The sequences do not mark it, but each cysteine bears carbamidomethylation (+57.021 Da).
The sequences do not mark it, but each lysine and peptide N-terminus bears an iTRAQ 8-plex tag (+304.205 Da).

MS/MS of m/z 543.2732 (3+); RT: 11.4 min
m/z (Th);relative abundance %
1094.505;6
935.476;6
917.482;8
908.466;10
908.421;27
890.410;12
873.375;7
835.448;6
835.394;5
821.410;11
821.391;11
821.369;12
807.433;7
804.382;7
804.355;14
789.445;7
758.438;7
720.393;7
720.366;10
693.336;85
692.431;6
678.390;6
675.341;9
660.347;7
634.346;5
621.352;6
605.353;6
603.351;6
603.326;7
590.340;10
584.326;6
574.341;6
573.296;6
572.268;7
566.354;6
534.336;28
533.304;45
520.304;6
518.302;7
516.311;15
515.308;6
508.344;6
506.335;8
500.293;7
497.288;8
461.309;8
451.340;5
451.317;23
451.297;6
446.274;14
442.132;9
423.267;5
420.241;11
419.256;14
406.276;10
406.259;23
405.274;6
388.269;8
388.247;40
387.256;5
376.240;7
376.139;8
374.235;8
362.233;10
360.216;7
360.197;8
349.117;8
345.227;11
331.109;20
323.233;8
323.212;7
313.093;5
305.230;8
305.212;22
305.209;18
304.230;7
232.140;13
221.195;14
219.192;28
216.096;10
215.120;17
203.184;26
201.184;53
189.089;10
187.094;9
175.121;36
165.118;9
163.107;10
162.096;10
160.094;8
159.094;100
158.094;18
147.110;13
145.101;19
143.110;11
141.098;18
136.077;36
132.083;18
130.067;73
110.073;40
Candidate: TQWSQCSTIGR, probability 0.99
Modifications: only the fixed ones; Calculated monoisotopic mass: 1626.8091 Da; Share of listed intensity explained: 35%; Neutral mass: 1626.798 Da
Labelled peaks: 158.094: y(1)-NH3 | 159.094: immonium W | 175.121: y(1) | 232.140: y(2) | 305.212: intact tag | 331.109: int CST-H2O | 345.227: y(3) | 349.117: int CST | 406.259: b(1) | 446.274: y(4) | 516.311: b(2)-H2O | 533.304: y(5) | 693.336: y(6) | 720.393: b(3) | 804.355: y(7)-NH3 | 807.433: b(4) | 821.391: y(7) | 890.410: y(8)-H2O | 908.421: y(8) | 917.482: b(5)-H2O | 935.476: b(5) | 1094.505: y(9)

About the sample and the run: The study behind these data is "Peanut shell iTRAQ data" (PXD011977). Organism of origin: Arachis hypogaea. Recorded for this sample: run type: fraction series; material: shell; extract: high-pH reversed-phase peptide fraction; itraq channels: mixed treatment conditions. Peptides were produced with trypsin as the protease. Instrument | TripleTOF 5600.